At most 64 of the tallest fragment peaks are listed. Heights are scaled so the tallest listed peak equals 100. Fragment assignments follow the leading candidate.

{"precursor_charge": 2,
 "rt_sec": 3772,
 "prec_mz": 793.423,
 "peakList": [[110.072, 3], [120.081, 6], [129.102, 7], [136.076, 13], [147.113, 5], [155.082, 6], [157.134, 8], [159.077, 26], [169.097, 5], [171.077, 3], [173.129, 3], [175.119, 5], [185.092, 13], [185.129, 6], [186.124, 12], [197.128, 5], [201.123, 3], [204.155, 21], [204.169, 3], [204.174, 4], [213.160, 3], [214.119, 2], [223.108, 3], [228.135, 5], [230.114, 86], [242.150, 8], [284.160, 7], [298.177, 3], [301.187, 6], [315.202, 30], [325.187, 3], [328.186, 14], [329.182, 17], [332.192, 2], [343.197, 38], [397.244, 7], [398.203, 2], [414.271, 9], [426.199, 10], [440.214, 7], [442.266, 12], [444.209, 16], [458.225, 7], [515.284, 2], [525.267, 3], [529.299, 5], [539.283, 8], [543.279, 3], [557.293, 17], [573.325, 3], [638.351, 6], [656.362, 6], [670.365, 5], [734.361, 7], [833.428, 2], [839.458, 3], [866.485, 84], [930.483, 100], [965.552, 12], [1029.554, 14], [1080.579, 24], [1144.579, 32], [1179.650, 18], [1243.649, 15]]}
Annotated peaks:
* 175.119 = y_1 +R
* 734.361 = y_7
* 833.428 = y_8 +V
* 930.483 = y_9 +P
* 1029.554 = y_10 +V
* 515.284 = y_10++
* 1144.579 = y_11 +D
* 1243.649 = y_12 +V
* 159.077 = b_2 +TG
* 230.114 = b_3 +A
* 343.197 = b_4 +I
* 442.266 = b_5 +V
* 557.293 = b_6 +D
* 656.362 = b_7 +V
* 670.365 = y_7-CH4SO
* 866.485 = y_9-CH4SO
* 965.552 = y_10-CH4SO
* 1080.579 = y_11-CH4SO
* 1179.650 = y_12-CH4SO
* 325.187 = b_4-H2O
* 539.283 = b_6-H2O
* 638.351 = b_7-H2O
* 315.202 = a_4
* 414.271 = a_5
* 529.299 = a_6
* 157.134 = int(AI-CO)
* 185.129 = int(AI)
* 197.128 = int(VP)
* 213.160 = int(IV)
* 242.150 = int(GAI)
* 328.186 = int(IVD)
ID: TGAIVDVPVGQGM[Oxidation]LGR, 0.99
Mods: oxidation on M13
Calculated mass: 1584.8294 Da
Observed mass: 1584.831 Da
Residues whose order the peaks leave open: T1-G2, G10-G15

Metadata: Proteins were proteolysed with trypsin. Mass spectrometer used: Q Exactive.